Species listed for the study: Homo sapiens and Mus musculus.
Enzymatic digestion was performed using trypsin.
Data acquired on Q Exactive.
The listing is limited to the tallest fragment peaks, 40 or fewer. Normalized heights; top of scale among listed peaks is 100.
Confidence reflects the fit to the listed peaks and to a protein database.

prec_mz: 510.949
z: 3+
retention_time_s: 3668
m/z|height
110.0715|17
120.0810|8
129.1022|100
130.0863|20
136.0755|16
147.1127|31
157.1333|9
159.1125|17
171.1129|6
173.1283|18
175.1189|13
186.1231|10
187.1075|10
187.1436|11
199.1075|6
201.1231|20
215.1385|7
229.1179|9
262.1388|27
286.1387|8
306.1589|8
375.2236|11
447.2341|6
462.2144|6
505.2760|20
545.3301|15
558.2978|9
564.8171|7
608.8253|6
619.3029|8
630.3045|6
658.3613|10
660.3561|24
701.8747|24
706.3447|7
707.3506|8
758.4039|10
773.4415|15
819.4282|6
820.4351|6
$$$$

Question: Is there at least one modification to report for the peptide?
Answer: No reportable modification.

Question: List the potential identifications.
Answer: KSVEEGKIDGIIDK (near certain)

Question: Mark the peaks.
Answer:
- y1-H2O, 129.1022
- y1-NH3, 130.0863
- y1, 147.1127
- b2-NH3, 199.1075
- y2, 262.1388
- IDG internal, 286.1387
- y3, 375.2236
- parent-NH3^3, 505.2760
- y5, 545.3301
- y11^2, 608.8253
- b6, 630.3045
- y12^2, 658.3613
- y6, 660.3561
- y13^2, 701.8747
- b7, 758.4039
- y7, 773.4415

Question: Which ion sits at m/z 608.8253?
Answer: The signal at m/z 608.8253 is annotated y11^2: the last 11 residues (EEGKIDGIIDK), charge 2+.

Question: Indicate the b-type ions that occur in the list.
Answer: b6 and b7.

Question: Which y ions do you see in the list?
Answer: y1, y2, y3, y5, y6, y7, y11, y12 and y13.

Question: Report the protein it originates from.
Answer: Synapse-associated protein 1 (SYAP1, Q96A49, Homo sapiens), residues 85 to 98.